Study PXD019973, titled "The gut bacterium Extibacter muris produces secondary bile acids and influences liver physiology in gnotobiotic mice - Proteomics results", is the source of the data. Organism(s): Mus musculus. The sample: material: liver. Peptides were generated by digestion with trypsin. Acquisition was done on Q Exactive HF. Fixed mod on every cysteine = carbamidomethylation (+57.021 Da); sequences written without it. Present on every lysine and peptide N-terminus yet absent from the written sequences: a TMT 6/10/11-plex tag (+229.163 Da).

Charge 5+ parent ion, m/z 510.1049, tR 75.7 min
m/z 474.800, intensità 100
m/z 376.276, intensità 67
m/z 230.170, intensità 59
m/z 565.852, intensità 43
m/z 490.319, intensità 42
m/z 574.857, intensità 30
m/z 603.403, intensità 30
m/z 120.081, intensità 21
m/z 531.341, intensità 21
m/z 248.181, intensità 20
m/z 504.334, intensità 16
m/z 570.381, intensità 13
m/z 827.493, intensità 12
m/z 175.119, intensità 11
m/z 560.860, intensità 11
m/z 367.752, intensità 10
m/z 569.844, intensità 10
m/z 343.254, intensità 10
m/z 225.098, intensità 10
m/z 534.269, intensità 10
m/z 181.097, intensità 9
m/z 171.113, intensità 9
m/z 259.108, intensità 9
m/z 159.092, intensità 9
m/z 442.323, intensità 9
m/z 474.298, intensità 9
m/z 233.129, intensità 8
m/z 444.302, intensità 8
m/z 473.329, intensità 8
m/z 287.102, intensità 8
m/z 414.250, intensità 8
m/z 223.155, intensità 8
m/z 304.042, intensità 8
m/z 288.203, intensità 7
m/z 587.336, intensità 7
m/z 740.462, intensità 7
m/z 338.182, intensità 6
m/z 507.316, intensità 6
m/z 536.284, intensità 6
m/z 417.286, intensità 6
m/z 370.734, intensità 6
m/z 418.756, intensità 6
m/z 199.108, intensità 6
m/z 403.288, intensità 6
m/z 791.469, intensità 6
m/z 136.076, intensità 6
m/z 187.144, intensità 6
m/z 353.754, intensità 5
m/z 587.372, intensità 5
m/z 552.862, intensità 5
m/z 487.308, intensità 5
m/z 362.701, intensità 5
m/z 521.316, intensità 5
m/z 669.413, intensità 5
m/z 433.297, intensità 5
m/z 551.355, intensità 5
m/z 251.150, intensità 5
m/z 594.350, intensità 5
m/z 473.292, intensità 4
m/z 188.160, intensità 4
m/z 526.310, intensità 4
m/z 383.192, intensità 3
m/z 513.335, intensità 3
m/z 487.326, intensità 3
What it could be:
* FKVDLSPYPTISHINK, very high
Modified residues: only the fixed ones; Calculated mass: 2545.4877 Da; Precursor mass error: +0.2 ppm; Explained intensity: 67%; From protein: Maleylacetoacetate isomerase (Gstz1, Q9WVL0); Position in protein: 176-191; Taxon: Mus musculus; Observed mass: 2545.488 Da; Order not fixed by the main ion series: F1-K2, P7-Y8, T10-I11
Assignments:
ion	m/z
F immonium	120.081
Y immonium	136.076
int. PT-CO	171.113
int. PT-H2O	181.097
int. PT	199.108
int. HI-CO	223.155
int. SH	225.098
cleaved tag	230.170
int. HI	251.150
int. ISH	338.182
b2++	367.752
y4++	370.734
y1	376.276
y5++	414.250
b3++	417.286
y2-NH3	473.292
b4++	474.800
y2	490.319
y7++	521.316
b5++	531.341
int. PTISH	536.284
b6-H2O++	565.852
y8++	569.844
b6++	574.857
y3	603.403
y4	740.462
y5	827.493